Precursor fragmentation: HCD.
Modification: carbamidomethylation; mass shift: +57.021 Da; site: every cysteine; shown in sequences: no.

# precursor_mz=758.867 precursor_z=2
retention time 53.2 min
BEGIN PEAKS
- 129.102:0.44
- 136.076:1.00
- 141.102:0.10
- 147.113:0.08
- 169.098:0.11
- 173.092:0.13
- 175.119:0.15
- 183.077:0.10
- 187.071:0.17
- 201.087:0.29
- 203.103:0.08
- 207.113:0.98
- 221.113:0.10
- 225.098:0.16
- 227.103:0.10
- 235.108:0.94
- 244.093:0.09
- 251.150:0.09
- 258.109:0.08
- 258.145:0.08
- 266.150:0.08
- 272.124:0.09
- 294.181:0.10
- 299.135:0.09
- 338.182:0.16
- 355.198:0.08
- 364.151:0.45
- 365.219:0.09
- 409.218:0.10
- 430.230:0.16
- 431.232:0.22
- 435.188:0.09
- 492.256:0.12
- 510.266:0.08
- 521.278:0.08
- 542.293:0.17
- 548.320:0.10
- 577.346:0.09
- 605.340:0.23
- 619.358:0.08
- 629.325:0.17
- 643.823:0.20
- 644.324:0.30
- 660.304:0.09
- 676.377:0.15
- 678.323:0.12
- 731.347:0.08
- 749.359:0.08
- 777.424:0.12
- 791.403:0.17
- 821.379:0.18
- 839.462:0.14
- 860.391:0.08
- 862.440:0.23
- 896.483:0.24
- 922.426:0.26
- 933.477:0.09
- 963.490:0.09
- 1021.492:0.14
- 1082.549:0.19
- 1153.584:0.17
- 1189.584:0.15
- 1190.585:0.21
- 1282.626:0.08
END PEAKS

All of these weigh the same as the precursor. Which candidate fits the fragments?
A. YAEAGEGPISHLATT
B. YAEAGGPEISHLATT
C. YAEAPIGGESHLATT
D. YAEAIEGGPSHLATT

A fits best. Count the b and y ions that match: 11 for A, 9 for B, 9 for C and 9 for D.

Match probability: 0.99
Peak annotations: Y immonium = 136.076, internal AT = 173.092, internal AE-H2O = 183.077, internal GE = 187.071, internal AE = 201.087, y2-H2O = 203.103, a2 = 207.113, y2 = 221.113, internal SH = 225.098, b2 = 235.108, internal GEG = 244.093, internal HL = 251.150, internal EAG = 258.109, internal AEA = 272.124, internal ISH = 338.182, internal GPIS = 355.198, b3 = 364.151, internal SHLA = 409.218, b4 = 435.188, y5 = 542.293, internal PISHL = 548.320, internal PISHLA = 619.358, y6 = 629.325, y8 = 839.462, y9 = 896.483, y11 = 1082.549, y12 = 1153.584, y13 = 1282.626